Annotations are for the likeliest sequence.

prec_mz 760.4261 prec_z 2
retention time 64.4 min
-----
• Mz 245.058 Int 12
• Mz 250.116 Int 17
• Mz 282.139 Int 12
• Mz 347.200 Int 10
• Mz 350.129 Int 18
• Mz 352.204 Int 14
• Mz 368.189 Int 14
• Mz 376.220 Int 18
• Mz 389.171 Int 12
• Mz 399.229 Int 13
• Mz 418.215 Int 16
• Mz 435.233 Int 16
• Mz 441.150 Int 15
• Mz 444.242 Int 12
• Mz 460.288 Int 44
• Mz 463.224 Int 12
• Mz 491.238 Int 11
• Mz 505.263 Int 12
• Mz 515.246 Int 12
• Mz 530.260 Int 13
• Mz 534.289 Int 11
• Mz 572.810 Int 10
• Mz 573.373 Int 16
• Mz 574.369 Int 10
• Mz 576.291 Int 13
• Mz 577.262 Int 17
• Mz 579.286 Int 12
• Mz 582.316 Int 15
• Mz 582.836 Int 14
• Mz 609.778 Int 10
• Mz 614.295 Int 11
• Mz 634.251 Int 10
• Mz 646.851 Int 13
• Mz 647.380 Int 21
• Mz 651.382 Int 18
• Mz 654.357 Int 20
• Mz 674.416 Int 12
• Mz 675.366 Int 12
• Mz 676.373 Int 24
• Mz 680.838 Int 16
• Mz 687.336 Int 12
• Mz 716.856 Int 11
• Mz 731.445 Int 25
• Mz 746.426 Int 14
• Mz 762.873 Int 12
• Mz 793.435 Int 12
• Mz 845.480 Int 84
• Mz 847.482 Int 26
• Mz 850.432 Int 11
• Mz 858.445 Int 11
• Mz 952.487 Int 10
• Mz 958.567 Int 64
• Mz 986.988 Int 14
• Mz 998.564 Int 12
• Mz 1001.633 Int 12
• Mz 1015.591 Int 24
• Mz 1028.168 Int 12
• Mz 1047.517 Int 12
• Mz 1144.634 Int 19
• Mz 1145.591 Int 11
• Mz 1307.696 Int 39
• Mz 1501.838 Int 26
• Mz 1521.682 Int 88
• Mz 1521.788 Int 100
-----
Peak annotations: y3 at 347.200, b3 at 376.220, y4 at 460.288, b4 at 505.263, y11^2+ at 572.810, y5 at 573.373, a6 at 647.380, y12^2+ at 654.357, y6 at 674.416, b6 at 675.366, y7 at 731.445, y8 at 845.480, y9 at 958.567, y10-NH3 at 998.564, y10 at 1015.591, y11 at 1144.634, y12 at 1307.696
Sequence: IVYEGLNGTILTAR (prob. 50%); or IVYEGLNGTIITAR (prob. 50%)
Observed mass: 1518.838 Da

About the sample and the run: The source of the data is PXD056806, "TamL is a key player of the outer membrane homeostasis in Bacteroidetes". Taxon: Flavobacterium johnsoniae. Sample details: medium: CYE medium. The proteins had been digested by trypsin. The data come from timsTOF Pro.